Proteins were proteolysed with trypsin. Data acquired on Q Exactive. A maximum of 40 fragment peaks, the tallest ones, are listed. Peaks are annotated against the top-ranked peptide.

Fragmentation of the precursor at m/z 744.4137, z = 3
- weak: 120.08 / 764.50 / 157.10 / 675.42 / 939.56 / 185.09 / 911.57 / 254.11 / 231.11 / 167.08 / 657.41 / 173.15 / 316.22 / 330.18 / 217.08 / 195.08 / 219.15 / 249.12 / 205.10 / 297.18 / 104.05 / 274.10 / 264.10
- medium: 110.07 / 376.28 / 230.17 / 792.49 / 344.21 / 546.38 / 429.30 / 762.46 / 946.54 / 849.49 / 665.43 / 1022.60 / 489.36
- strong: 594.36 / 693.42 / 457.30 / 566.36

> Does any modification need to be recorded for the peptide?
Yes, it is modified: a TMT 6/10/11-plex tag on the N-terminus and a TMT 6/10/11-plex tag on K16.

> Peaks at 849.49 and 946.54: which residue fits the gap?
The gap comes to 97.05. The residue that fits is proline (P), residue mass 97.05.

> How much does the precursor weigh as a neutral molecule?
In daltons, 2230.219, from (m/z − 1.00728) × 3.

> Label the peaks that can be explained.
376.28,y1
489.36,y2
546.38,y3
675.42,y4
762.46,y5
849.49,y6
946.54,y7
344.21,b1
457.30,b2
594.36,b3
693.42,b4
792.49,b5
939.56,b6
657.41,y4-18
1022.60,b7-18
316.22,a1
429.30,a2
566.36,a3
665.43,a4
764.50,a5
911.57,a6
157.10,internal PS-28
167.08,internal PS-18
185.09,internal PS
217.08,internal SE
231.11,internal FT-18
249.12,internal FT
274.10,internal SEG
104.05,immonium M
110.07,immonium H
120.08,immonium F
230.17,intact tag

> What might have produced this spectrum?
[TMT6plex]-NLHVVFTMNPSSEGLK[TMT6plex] - near certain

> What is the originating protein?
Cytoplasmic dynein 1 heavy chain 1 (DYNC1H1, Q14204), residues 3061 to 3076.